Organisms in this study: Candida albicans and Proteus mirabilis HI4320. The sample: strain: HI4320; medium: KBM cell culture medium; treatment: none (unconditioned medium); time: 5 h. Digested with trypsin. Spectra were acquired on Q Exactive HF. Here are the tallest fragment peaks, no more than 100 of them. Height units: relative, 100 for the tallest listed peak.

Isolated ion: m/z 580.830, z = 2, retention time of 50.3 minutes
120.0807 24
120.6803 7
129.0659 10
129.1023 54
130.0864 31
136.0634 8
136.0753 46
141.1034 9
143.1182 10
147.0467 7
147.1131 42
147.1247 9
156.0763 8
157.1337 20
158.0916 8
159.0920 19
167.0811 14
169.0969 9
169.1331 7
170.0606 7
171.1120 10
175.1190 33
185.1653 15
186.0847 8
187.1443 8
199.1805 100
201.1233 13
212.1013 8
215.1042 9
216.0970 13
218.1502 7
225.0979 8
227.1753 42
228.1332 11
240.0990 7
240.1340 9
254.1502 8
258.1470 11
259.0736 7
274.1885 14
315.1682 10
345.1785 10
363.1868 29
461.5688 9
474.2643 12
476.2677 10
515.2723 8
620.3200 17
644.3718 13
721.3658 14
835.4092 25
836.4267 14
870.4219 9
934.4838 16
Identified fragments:
y1 +K 147.1131
y3 +SE 363.1868
y4 +L 476.2677
y6 +GS 620.3200
y7 +T 721.3658
y8 +N 835.4092
y9 +V 934.4838
b2 +LL 227.1753
y1-H2O 129.1023
y1-NH3 130.0864
y2-H2O 258.1470
y3-H2O 345.1785
y10-H2O++ 515.2723
a2 199.1805
Ranking:
  LLVNTGSLSEK 99%
PTMs: none; Monoisotopic mass: 1159.6449 Da; Share of listed intensity explained: 46%; Bond coverage: 7 of 10; Taxon: Proteus mirabilis; Measured neutral mass: 1159.645 Da; Residues whose order the peaks leave open: G6-S7, S9-E10